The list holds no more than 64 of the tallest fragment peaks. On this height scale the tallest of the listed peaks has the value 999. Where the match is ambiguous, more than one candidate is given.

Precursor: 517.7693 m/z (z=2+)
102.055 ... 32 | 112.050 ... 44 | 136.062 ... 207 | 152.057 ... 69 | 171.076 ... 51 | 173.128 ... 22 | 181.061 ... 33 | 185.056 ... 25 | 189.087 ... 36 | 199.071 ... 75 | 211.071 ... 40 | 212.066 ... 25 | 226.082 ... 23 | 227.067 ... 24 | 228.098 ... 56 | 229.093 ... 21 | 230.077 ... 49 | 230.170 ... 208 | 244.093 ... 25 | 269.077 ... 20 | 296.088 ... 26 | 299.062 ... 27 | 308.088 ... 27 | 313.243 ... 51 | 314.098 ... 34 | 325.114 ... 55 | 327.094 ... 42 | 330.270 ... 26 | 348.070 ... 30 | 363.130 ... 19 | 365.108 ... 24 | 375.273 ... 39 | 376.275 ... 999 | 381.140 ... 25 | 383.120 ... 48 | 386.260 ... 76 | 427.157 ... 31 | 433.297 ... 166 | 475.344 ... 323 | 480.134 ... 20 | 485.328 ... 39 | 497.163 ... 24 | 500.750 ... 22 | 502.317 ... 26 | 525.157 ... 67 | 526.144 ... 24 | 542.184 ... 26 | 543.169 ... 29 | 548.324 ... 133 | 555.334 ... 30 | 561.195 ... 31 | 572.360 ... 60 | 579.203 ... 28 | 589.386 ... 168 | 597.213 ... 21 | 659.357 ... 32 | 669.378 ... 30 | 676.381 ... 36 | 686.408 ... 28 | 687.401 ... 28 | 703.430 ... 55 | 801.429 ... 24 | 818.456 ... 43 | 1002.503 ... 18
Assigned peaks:
mz,ion
376.275,y1 +K[+229.1629]
475.344,y2 +V
589.386,y3 +N
703.430,y4 +N
818.456,y5 +D
572.360,y3-17
686.408,y4-17
801.429,y5-17
199.071,b2-18
314.098,b3-18
542.184,b5-18
543.169,b5-17
102.055,a1
189.087,a2
229.093,int(NN)
230.077,int(DN)
230.170,whole tag
Ranking:
* ESDNNVK[+229.1629], 99%
Modifications: a TMT 6/10/11-plex tag on K7; Precursor error: -0.2 ppm; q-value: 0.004; Organism: Homo sapiens

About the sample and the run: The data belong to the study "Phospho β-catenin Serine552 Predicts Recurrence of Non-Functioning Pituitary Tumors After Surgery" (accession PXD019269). Species: Homo sapiens. The sample: material: pituitary tumour tissue; clinical group: non-functioning pituitary tumour; extract: TiO2 phosphopeptide enrichment; tmt channels: non-invasive/non-recurrent (126), invasive (127, 129), recurrent (130); fraction: bRPLC fraction 11. Proteolytic enzyme: trypsin. The instrument was LTQ Orbitrap, and the fragmentation method was HCD.